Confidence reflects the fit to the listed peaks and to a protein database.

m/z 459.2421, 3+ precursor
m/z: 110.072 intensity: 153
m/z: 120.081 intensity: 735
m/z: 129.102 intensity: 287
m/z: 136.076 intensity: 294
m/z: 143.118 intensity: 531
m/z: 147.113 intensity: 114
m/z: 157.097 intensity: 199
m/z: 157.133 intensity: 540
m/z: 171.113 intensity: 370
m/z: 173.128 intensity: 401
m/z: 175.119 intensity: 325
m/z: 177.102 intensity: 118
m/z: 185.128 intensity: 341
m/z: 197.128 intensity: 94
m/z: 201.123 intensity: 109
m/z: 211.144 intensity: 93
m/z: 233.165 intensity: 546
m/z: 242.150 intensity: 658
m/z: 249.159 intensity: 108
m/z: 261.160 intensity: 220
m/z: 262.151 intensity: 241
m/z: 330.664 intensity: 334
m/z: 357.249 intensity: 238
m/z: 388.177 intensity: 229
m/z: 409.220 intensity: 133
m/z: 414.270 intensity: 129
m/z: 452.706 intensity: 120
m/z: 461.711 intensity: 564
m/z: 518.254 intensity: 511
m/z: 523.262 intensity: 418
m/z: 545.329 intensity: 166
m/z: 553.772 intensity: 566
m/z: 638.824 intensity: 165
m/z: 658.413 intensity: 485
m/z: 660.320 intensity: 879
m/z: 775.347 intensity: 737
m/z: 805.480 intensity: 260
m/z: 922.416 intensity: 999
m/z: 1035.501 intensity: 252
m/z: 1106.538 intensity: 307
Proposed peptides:
1. VGIALFDHNAYR	0.99
Mods: none
Molecular formula: C63H94N18O17
Monoisotopic mass: 1374.7044 Da
Intensity explained: 82%
Neutral mass: 1374.704 Da
Peak identities: 175.119 -> y1 +R, 409.220 -> y3 +AY, 523.262 -> y4 +N, 660.320 -> y5 +H, 330.664 -> y5^2+, 775.347 -> y6 +D, 388.177 -> y6^2+, 922.416 -> y7 +F, 461.711 -> y7^2+, 1035.501 -> y8 +L, 518.254 -> y8^2+, 1106.538 -> y9 +A, 553.772 -> y9^2+, 638.824 -> y11^2+ +GI, 157.097 -> b2 +VG, 452.706 -> y7-H2O^2+, 129.102 -> a2, 143.118 -> internal GI-CO, 157.133 -> internal IA-CO, 171.113 -> internal GI, 185.128 -> internal IA, 233.165 -> internal LF-CO, 242.150 -> internal GIA, 261.160 -> internal LF, 110.072 -> imm H, 120.081 -> imm F, 136.076 -> imm Y

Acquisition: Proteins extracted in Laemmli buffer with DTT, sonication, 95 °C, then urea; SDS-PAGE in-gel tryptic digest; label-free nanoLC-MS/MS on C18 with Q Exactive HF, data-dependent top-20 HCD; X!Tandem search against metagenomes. The sample: organism: microbial mat metagenome (Epsilon- and Gammaproteobacteria); material: filamentous microbial biofilm; setting: shallow-water marine gas vent, about 3 m depth; extract: total protein, Laemmli buffer and urea, in-gel trypsin digest; method: label-free nanoLC-MS/MS, C18, Q Exactive HF, data-dependent acquisition. The proteins underwent trypsin digestion.